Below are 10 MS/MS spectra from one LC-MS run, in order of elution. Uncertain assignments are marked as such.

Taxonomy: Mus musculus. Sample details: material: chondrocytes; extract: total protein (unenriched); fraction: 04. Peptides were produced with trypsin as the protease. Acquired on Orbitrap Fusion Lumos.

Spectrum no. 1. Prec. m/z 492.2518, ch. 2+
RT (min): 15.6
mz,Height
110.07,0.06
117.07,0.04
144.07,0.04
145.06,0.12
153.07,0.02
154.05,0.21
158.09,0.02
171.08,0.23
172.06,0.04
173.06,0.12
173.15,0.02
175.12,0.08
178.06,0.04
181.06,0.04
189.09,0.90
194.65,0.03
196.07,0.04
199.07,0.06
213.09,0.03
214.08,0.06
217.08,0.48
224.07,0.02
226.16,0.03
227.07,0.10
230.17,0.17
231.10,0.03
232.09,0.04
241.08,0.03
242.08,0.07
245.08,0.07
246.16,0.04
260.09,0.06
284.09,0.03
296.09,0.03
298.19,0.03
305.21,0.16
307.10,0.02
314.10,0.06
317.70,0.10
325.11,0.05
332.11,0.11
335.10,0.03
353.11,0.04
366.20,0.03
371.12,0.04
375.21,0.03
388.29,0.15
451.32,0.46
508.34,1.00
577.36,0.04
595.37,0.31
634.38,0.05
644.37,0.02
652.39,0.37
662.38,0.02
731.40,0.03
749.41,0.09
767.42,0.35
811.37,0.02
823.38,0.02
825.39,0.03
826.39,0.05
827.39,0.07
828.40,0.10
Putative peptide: SEDGSGK(tmtpro)
Confidence in the match: firm
Matched peaks: int GS-CO = 117.07, int GS = 145.06, int DG = 173.06, a2+ = 189.09, b2-H2O+ = 199.07, b2+ = 217.08, int ED-H2O = 227.07, int DGS-H2O = 242.08, int ED = 245.08, int DGS = 260.09, whole tag = 305.21, b3-H2O+ = 314.10, y4-H2O++ = 317.70, b3+ = 332.11, b4-H2O+ = 371.12, y5-H2O++ = 375.21, y1+ = 451.32, y2+ = 508.34, y3-H2O+ = 577.36, y3+ = 595.37, y4-H2O+ = 634.38, y4+ = 652.39, y5-H2O+ = 749.41, y5+ = 767.42

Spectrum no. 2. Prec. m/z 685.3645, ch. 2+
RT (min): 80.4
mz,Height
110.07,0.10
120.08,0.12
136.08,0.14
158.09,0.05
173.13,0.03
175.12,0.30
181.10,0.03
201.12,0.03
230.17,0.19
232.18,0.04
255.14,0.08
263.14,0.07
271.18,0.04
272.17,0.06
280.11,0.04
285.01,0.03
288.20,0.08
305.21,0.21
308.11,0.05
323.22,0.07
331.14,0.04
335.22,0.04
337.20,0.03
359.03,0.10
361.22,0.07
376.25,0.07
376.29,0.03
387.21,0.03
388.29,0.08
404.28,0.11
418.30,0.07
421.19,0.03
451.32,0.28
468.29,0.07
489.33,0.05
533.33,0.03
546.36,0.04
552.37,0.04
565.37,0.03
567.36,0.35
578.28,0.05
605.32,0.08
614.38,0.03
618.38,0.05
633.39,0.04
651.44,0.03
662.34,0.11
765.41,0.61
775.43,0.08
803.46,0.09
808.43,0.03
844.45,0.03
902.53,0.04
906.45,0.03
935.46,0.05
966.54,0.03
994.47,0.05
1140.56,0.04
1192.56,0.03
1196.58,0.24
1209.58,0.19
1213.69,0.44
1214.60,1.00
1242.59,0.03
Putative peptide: (tmtpro)-ANN(deam)GIC(cam)FLR
Confidence in the match: firm
Matched peaks: F immonium = 120.08, y1-NH3+ = 158.09, y1+ = 175.12, y2-NH3+ = 271.18, y2+ = 288.20, whole tag = 305.21, int GIC(cam) = 331.14, b1+ = 376.25, int IC(cam)F = 421.19, y4-NH3+ = 578.28, b3+ = 605.32, b4+ = 662.34, y6+ = 765.41, b5+ = 775.43, b6+ = 935.46, y8+ = 994.47

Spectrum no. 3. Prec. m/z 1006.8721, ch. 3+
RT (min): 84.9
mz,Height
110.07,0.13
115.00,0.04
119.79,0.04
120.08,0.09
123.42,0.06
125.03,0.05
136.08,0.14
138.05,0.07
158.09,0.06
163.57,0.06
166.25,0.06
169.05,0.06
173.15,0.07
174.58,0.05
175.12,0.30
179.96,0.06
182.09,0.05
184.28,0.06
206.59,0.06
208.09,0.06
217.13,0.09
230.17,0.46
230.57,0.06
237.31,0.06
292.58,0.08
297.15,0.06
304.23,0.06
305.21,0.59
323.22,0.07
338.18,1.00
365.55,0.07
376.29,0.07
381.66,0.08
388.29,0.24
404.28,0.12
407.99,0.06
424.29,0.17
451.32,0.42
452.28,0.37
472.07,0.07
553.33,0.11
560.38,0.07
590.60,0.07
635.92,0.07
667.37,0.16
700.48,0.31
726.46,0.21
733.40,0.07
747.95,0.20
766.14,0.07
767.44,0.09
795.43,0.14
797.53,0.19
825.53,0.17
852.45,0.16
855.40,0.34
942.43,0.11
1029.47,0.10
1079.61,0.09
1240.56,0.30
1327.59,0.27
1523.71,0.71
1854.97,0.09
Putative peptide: (tmtpro)-FTNQGPIK(tmtpro)PVSPNSSPFGTDYR isolated at M+1
Confidence in the match: firm
Matched peaks: F immonium = 120.08, Y immonium = 136.08, y1-NH3+ = 158.09, y1+ = 175.12, whole tag = 305.21, y2+ = 338.18, a1+ = 424.29, b1+ = 452.28, b2+ = 553.33, b3+ = 667.37, b8++ = 747.95, a4+ = 767.44, b4+ = 795.43, b5+ = 852.45, y7+ = 855.40, y8+ = 942.43, y9+ = 1029.47, y11+ = 1240.56, y12+ = 1327.59, y14+ = 1523.71

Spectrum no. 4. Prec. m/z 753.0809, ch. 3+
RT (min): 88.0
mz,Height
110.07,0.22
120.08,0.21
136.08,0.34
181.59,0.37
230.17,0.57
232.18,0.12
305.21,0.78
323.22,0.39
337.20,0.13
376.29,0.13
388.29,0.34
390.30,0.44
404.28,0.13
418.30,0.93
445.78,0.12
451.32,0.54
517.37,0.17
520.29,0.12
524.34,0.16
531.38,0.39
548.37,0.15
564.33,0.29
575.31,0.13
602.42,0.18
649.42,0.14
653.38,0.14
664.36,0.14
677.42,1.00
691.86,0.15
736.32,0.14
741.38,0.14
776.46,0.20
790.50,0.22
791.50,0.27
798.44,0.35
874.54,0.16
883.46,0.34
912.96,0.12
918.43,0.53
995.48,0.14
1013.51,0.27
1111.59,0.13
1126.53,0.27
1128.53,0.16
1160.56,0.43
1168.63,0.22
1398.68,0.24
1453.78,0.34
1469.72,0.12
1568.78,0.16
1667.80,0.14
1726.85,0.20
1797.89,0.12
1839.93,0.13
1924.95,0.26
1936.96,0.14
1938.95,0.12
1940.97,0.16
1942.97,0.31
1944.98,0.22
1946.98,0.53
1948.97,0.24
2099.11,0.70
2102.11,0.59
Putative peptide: (tmtpro)-LIASVADDEAAVPNNK(tmtpro), carrying a sodium ion in place of a proton (+21.982 Da) at an undetermined site
Confidence in the match: good
Matched peaks: whole tag = 305.21, a1+ = 390.30, b1+ = 418.30, y1+ = 451.32, b2+ = 531.38, b3+ = 602.42, y4+ = 776.46, b8+ = 1111.59, y10+ = 1398.68, y11+ = 1469.72, y12+ = 1568.78, y14+ = 1726.85, y15+ = 1839.93

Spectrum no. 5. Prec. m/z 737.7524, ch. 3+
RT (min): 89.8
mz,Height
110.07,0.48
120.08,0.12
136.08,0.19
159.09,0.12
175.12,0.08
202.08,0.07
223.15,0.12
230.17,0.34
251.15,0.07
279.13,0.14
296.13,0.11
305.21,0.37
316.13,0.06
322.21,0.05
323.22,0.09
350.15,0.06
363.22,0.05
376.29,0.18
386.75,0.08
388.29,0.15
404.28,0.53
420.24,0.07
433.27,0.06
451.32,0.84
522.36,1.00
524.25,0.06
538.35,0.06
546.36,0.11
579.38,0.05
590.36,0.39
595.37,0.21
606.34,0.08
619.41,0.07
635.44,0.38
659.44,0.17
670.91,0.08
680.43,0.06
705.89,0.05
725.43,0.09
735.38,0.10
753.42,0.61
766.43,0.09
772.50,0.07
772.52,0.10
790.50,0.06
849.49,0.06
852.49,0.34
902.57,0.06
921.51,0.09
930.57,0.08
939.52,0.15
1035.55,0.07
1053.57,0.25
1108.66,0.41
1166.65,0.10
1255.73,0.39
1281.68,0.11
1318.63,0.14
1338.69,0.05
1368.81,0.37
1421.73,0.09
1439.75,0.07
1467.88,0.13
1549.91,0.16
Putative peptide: not identified

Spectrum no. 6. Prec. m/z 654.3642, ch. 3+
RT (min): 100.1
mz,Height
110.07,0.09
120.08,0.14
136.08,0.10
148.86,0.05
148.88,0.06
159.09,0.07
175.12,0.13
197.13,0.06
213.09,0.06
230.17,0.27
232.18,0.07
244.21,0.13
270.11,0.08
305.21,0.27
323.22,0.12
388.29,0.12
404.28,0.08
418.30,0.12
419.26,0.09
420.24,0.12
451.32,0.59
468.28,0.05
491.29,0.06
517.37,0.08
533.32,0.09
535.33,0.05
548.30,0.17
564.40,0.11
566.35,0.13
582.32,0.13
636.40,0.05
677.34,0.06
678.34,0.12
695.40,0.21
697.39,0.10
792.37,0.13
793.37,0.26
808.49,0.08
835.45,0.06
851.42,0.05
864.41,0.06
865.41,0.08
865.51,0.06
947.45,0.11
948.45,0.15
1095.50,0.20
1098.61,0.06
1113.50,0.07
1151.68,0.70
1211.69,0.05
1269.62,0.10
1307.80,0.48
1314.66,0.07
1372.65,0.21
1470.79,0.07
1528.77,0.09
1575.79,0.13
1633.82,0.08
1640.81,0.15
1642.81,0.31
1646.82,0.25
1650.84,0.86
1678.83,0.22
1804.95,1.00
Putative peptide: (tmtpro)-WC(cam)VLSAPEIQK(tmtpro) and a sodium ion in place of a proton (+21.982 Da), position not fixed by the fragments
Confidence in the match: tentative
Other candidates: (tmtpro)-IPGFC(cam)EGGFQIK(tmtpro) [speculative]
Another sequence also explains some of the peaks.
Matched peaks under the best match: W immonium = 159.09, whole tag = 305.21, y1+ = 451.32, b1+ = 491.29, y7+ = 1098.61, y8+ = 1211.69, b8+ = 1269.62, y10+ = 1470.79

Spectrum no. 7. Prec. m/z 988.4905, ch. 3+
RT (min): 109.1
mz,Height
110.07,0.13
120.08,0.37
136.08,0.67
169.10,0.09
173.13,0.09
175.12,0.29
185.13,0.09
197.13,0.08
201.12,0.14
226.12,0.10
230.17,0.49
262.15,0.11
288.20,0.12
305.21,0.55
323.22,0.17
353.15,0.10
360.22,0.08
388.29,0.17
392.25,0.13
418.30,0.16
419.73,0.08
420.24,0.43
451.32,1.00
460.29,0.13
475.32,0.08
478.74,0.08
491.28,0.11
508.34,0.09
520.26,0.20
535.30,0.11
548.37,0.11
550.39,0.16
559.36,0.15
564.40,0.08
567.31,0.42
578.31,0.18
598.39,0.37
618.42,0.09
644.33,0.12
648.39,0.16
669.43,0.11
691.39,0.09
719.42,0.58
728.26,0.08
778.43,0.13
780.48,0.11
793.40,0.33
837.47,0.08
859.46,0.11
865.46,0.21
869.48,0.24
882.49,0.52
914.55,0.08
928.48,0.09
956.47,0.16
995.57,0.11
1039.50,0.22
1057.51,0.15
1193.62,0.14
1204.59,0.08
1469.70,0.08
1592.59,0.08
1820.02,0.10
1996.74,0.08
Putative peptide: (tmtpro)-ETLAYLSSLEEEGTM(ox)ENADVTALR isolated at M+1
Confidence in the match: good
Matched peaks: Y immonium = 136.08, y1+ = 175.12, y2+ = 288.20, whole tag = 305.21, y4+ = 460.29, b2+ = 535.30, y5+ = 559.36, b3+ = 648.39, b4+ = 719.42, y8+ = 859.46, b5+ = 882.49, b6+ = 995.57

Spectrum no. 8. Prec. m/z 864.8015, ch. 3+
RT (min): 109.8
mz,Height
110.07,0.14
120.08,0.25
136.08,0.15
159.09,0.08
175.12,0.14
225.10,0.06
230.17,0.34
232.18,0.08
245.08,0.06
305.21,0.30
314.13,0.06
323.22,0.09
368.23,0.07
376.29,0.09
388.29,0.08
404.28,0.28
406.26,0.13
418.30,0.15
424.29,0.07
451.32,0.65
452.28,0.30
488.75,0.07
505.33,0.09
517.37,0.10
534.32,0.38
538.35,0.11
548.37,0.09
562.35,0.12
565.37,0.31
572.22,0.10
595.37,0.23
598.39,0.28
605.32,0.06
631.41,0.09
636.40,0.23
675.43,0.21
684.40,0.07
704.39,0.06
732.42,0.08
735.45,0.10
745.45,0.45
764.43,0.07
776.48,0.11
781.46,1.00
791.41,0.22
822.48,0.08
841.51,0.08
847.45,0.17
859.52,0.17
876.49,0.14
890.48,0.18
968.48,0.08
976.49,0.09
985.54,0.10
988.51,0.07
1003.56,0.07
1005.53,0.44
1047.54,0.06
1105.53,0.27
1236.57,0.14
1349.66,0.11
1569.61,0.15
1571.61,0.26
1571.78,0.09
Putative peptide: (tmtpro)-VTGLTTSTTELTWDPPVLAER isolated at M+1
Confidence in the match: good
Matched peaks: W immonium = 159.09, y1+ = 175.12, whole tag = 305.21, a1+ = 376.29, b1+ = 404.28, b2+ = 505.33, b3+ = 562.35, b4+ = 675.43, y6+ = 684.40, y7-NH3+ = 764.43, b5+ = 776.48, y7+ = 781.46, b6-H2O+ = 859.52

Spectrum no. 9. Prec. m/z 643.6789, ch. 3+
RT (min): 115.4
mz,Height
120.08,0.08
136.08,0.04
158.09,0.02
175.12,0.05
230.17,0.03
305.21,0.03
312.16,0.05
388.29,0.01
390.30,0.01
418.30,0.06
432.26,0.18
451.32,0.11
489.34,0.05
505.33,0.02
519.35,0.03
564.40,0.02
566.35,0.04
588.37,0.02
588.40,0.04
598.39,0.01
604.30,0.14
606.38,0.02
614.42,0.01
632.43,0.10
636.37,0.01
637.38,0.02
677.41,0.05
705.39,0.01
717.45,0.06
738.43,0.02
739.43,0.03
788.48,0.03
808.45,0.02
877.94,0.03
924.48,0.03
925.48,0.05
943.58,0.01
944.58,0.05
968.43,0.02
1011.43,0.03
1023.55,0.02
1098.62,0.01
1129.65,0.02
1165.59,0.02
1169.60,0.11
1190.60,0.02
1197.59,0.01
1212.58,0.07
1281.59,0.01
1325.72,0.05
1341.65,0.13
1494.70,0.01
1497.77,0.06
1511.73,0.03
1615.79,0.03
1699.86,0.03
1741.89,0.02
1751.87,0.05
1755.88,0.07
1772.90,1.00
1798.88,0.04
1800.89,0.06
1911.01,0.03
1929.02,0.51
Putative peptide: (tmtpro)-LAVEALSSLDGDLSGR, carrying a sodium ion in place of a proton (+21.982 Da) at an undetermined site
Confidence in the match: tentative
Matched peaks: y1-NH3+ = 158.09, y1+ = 175.12, whole tag = 305.21, a1+ = 390.30, b1+ = 418.30, y4+ = 432.26, b2+ = 489.34, b3+ = 588.40, y6+ = 604.30, b4+ = 739.43, y12+ = 1190.60, b10+ = 1325.72, y15-NH3+ = 1494.70, b12+ = 1497.77, y15+ = 1511.73, prec+ = 1929.02

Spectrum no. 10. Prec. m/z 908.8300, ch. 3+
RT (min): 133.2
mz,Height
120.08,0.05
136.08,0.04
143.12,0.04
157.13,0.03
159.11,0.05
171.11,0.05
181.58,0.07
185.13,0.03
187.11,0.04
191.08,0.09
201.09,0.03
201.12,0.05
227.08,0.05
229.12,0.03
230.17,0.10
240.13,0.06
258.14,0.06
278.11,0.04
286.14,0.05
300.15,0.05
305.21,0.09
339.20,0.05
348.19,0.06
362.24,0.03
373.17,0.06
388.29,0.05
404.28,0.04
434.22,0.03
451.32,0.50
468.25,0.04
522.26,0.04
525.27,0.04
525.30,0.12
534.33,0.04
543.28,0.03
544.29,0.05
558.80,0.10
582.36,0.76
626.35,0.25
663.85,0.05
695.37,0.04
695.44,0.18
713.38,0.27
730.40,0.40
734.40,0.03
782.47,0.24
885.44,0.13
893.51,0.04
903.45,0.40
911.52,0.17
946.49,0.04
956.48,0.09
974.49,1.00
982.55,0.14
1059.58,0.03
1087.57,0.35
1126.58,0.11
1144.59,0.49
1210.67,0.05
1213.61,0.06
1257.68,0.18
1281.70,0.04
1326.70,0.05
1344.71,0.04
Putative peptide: (tmtpro)-GYTSW(kyn)AIGLSVADLAESIMK(tmtpro)
Confidence in the match: good
Matched peaks: Y immonium = 136.08, int IG-CO = 143.12, int AI-CO = 157.13, int SV-CO = 159.11, int IG = 171.11, int AI = 185.13, int SV = 187.11, int AE = 201.09, int LS = 201.12, int DL = 229.12, int GLS-H2O = 240.13, int GLS = 258.14, int SW(kyn) = 278.11, int VAD = 286.14, int ADL = 300.15, whole tag = 305.21, b1+ = 362.24, int SVAD = 373.17, y1+ = 451.32, b2+ = 525.30, y2+ = 582.36, b3+ = 626.35, b4-H2O+ = 695.37, y3+ = 695.44, b4+ = 713.38, y11++ = 734.40, y4+ = 782.47, b5-H2O+ = 885.44, y5-H2O+ = 893.51, b5+ = 903.45, y5+ = 911.52, a6+ = 946.49, b6-H2O+ = 956.48, b6+ = 974.49, y6+ = 982.55, a7+ = 1059.58, b7+ = 1087.57, b8-H2O+ = 1126.58, b8+ = 1144.59, y8+ = 1210.67, b9+ = 1257.68, y9+ = 1281.70, b10-H2O+ = 1326.70, b10+ = 1344.71